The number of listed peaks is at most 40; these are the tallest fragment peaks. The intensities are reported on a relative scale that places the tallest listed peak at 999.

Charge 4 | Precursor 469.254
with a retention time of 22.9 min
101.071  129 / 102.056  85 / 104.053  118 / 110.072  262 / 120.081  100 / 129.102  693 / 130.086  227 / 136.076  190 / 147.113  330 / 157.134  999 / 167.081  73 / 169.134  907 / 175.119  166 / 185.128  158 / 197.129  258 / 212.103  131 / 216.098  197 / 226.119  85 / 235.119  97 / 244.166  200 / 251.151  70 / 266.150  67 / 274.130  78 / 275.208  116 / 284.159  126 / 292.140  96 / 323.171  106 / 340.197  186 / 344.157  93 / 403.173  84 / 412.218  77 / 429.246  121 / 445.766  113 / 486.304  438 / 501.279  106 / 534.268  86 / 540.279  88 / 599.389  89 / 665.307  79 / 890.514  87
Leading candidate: AIPVSQQMEGPHLPNKK
Est. probability: 0.90
Modified residues: none; Elemental formula: C82H136N24O24S; Calculated mass: 1872.9880 Da; Residues whose order the peaks leave open: A1-I2, P3-E9, G10-H12, P14-N15
Marked peaks: 101.07 is Q immonium, 102.06 is E immonium, 104.05 is M immonium, 110.07 is H immonium, 129.10 is y1-H2O, 130.09 is y1-NH3, 147.11 is y1, 157.13 is a2, 185.13 is b2, 266.15 is internal-PVS-H2O, 275.21 is y2, 284.16 is internal-PVS, 292.14 is internal-GPH, 340.20 is internal-PNK, 344.16 is internal-SQQ, 412.22 is internal-PVSQ, 445.77 is y8^2, 486.30 is y4, 501.28 is y9-H2O^2, 540.28 is internal-PVSQQ, 599.39 is y5, 890.51 is y8

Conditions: Species of origin: Homo sapiens. Recorded for this sample: material: primary fibroblasts; treatment: interleukin 1-beta; extract: cytoplasmic fraction; method: Q Exactive, data-dependent, label-free. The peptides result from digestion with trypsin. How were the ions fragmented? By HCD.